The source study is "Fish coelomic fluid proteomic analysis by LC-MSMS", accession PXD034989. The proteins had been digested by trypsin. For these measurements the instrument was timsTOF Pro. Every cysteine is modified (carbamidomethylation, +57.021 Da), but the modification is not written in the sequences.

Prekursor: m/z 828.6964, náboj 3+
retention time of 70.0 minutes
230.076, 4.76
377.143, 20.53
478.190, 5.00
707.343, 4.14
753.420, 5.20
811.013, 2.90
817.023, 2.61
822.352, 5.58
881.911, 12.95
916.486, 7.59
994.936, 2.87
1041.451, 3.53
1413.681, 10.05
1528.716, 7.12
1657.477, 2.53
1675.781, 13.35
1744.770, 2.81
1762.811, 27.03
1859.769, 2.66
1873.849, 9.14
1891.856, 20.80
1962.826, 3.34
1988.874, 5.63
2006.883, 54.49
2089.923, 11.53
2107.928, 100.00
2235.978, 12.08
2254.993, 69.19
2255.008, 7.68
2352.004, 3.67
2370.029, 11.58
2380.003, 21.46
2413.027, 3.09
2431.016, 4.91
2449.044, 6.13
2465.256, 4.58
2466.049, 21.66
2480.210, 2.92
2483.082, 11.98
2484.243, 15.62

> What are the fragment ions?
230.076 b2 | 377.143 b3 | 478.190 b4 | 707.343 y11 2+ | 753.420 y6 | 881.911 y14 2+ | 916.486 y7 | 994.936 y16-H2O 2+ | 1413.681 y11 | 1528.716 y12 | 1675.781 y13 | 1762.811 y14 | 1873.849 y15-H2O | 1891.856 y15 | 1988.874 y16-H2O | 2006.883 y16 | 2089.923 y17-H2O | 2107.928 y17 | 2255.008 y18 | 2352.004 y19-H2O | 2370.029 y19

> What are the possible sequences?
NDFTDESFDSSWHYLNHIEK
Conf.: 0.99